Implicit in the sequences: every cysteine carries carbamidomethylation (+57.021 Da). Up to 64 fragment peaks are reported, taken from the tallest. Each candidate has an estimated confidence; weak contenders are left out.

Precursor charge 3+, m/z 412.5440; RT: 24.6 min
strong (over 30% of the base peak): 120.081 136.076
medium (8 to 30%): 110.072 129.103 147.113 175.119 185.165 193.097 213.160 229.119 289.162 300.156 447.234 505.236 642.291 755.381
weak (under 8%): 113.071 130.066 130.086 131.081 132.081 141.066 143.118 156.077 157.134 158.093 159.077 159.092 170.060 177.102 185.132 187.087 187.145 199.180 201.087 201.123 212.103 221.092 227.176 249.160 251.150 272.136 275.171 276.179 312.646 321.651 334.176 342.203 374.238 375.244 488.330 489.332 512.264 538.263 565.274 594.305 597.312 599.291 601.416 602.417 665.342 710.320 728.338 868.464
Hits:
- FGYILHTDNR (high)
Modified residues: none | Monoisotopic mass: 1234.6095 Da | Precursor error: +0.6 ppm | Matched intensity: 53% | Bond coverage: 6 of 9 | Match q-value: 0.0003 | Protein match: Mannan-binding lectin serine protease 1 (MASP1, P48740) | Location: 170-179
Ions assigned: 175.119 y1 +R, 289.162 y2 +N, 505.236 y4 +TD, 642.291 y5 +H, 321.651 y5 2+, 755.381 y6 +L, 868.464 y7 +I, 158.093 y1-NH3, 272.136 y2-NH3, 312.646 y5-H2O 2+, 187.087 b2-H2O, 177.102 a2, 193.097 int. GY-CO, 199.180 int. IL-CO, 221.092 int. GY, 227.176 int. IL, 251.150 int. LH, 334.176 int. GYI, 110.072 Imm-H, 120.081 Imm-F, 136.076 Imm-Y

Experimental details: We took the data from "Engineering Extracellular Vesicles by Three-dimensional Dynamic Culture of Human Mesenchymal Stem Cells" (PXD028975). The biological material was derived from Homo sapiens. Recorded for this sample: strain: primary bone marrow mesenchymal stem cells; material: extracellular vesicles from conditioned medium; treatment: 3D dynamic aggregate culture; medium: alpha-MEM with 10% EV-depleted fetal bovine serum; extract: PEG precipitation, S-trap digest, high pH reversed-phase fractionation. Enzyme used for proteolysis: trypsin. Recorded on Q Exactive HF.